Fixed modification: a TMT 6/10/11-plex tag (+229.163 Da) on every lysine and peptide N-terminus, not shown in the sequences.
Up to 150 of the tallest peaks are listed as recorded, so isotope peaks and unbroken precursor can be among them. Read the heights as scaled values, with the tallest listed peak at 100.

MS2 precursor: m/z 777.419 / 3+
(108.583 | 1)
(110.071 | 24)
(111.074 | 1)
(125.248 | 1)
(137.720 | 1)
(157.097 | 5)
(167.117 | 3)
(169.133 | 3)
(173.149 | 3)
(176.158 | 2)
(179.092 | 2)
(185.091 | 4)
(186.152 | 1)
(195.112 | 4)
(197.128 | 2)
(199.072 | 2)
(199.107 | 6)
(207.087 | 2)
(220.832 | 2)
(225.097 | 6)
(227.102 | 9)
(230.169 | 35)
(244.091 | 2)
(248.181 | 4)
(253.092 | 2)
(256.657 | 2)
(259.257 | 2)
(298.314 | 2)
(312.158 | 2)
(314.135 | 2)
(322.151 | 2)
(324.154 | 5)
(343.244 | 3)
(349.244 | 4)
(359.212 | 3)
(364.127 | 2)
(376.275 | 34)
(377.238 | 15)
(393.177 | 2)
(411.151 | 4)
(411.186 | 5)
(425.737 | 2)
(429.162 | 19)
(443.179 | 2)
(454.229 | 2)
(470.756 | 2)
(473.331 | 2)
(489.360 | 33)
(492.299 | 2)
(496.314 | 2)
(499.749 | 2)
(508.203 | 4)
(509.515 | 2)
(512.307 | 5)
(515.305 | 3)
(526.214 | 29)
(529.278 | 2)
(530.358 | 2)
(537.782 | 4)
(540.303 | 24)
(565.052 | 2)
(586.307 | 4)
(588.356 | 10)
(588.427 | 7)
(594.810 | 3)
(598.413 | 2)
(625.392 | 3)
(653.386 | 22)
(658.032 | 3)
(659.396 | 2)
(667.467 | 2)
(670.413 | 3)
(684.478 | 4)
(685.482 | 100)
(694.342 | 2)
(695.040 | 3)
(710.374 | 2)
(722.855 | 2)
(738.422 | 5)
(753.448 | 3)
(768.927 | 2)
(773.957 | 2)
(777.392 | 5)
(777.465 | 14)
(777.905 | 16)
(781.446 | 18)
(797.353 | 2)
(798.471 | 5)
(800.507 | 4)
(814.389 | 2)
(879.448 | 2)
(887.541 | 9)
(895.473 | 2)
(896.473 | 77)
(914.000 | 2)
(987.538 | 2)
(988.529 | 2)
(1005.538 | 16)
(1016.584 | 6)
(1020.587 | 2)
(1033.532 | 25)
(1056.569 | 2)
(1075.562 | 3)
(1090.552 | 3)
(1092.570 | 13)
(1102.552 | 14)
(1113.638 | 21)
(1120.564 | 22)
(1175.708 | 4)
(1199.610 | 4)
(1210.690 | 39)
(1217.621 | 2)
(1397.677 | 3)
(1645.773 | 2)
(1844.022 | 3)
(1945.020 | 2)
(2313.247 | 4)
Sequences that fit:
1. FYLQDHSPPESDPVLK 99%
Modified residues: only the fixed ones
Elemental formula: C102[13C]8H166N22[15N]2O31
Calculated mass: 2329.2360 Da
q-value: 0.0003
Precursor neutral mass: 2329.235 Da
Peak labels:
  685.482 y4
  896.473 b5
  1210.690 y9
  230.169 cleaved tag
  376.275 y1
  489.360 y2
  526.214 internal PPESD
  1033.532 b6
  110.071 immonium H
  540.303 b2
  653.386 b3
  1120.564 b7
  1113.638 y8
  429.162 internal PESD
  781.446 b4
  1005.538 a6
  377.238 b1
  1102.552 b7-H2O
  1092.570 a7
  887.541 y6
  227.102 internal PE
  588.427 y3
  1016.584 y7
  225.097 internal HS
  199.107 internal PE-CO
  324.154 internal PPE
  512.307 a2
  157.097 internal SP-CO
  411.186 internal SPPE
  800.507 y5
  195.112 internal PP
  185.091 internal SP
  349.244 a1
  1199.610 b8-H2O
  753.448 a4
  625.392 a3
  169.133 internal PV-CO
  343.244 y4 2+
  167.117 internal PP-CO
  322.151 internal HSP
  814.389 b12-H2O 2+
  314.135 internal PES
  879.448 b5-NH3
  1217.621 b8
  667.467 y4-H2O
  253.092 internal DH
  244.091 internal QD
  1645.773 b12
  312.158 internal DPV
  207.087 internal HS-H2O
  197.128 internal PV
  111.074 immonium H M+1

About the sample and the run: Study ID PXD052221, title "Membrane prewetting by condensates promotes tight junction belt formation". Origin (species): Canis lupus familiaris. Peptides were generated by digestion with trypsin. What were the spectra measured on? Orbitrap Fusion Lumos.